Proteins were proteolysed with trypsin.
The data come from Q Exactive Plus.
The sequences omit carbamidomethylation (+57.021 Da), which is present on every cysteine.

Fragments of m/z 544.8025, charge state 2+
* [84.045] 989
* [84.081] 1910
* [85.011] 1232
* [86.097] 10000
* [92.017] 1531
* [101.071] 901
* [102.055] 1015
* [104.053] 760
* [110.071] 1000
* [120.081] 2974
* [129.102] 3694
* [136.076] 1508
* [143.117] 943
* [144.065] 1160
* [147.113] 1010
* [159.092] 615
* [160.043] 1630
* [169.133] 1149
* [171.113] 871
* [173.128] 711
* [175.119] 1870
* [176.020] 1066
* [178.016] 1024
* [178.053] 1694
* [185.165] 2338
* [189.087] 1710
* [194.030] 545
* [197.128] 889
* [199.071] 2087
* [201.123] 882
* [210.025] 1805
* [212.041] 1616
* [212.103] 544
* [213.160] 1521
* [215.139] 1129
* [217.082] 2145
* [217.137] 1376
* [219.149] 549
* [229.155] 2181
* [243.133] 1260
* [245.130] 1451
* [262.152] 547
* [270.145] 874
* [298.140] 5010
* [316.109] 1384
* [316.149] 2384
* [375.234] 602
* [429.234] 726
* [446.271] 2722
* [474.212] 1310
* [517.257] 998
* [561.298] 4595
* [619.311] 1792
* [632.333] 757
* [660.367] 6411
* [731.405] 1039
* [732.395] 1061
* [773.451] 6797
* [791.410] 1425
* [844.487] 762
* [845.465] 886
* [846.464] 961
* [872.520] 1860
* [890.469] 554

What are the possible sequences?
N(deam)TVLVDALSR (98%)

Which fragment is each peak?
175.119 → y1+
262.152 → y2+
375.234 → y3+
446.271 → y4+
561.298 → y5+
660.367 → y6+
773.451 → y7+
872.520 → y8+
217.082 → b2+
316.149 → b3+
429.234 → b4+
199.071 → b2-H2O+
298.140 → b3-H2O+
189.087 → a2+
173.128 → int(TV-CO)
185.165 → int(VL-CO)
201.123 → int(TV)
213.160 → int(VL)
86.097 → immonium L/I

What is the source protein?
Protein argonaute 1 (AGO1, O04379), residues 735 to 744; it is shared, with other genes numbering 2.

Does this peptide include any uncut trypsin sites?
None.